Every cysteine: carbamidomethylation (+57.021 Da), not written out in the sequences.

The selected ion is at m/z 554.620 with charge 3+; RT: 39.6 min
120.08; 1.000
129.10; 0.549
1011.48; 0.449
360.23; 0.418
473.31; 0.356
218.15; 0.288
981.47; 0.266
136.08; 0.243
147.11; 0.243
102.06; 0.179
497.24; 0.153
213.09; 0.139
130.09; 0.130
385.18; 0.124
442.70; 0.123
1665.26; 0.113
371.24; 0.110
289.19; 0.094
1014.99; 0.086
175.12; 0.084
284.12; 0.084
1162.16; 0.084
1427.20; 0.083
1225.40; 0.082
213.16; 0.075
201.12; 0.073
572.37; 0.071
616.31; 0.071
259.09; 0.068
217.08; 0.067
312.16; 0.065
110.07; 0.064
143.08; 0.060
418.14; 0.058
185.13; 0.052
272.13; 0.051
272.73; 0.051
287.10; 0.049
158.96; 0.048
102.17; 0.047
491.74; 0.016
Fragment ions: 147.11 -> y1 +K; 218.15 -> y2 +A; 289.19 -> y3 +A; 360.23 -> y4 +A; 473.31 -> y5 +I; 572.37 -> y6 +V; 616.31 -> b6; 129.10 -> y1-H2O; 130.09 -> y1-NH3; 201.12 -> y2-NH3; 143.08 -> int(AA); 185.13 -> int(IA); 213.09 -> int(PD); 213.16 -> int(VI); 217.08 -> int(TD); 259.09 -> int(EE); 284.12 -> int(PDA); 102.06 -> immonium E; 120.08 -> immonium F
Match: FGKPDATDEEVIAAAK
Certainty: 90%
Runners-up: none found
Molecular formula: C73H116N18O26; Calculated monoisotopic mass: 1660.8308 Da; Matched intensity: 62%

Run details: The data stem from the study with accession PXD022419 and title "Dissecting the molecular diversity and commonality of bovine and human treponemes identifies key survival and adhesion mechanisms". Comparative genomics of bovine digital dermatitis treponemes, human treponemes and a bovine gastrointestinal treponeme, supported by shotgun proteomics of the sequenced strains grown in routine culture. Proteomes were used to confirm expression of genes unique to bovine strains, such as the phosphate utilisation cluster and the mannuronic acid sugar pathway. The sample: material: cell pellet. Cleavage enzyme: trypsin. Measured on Q Exactive.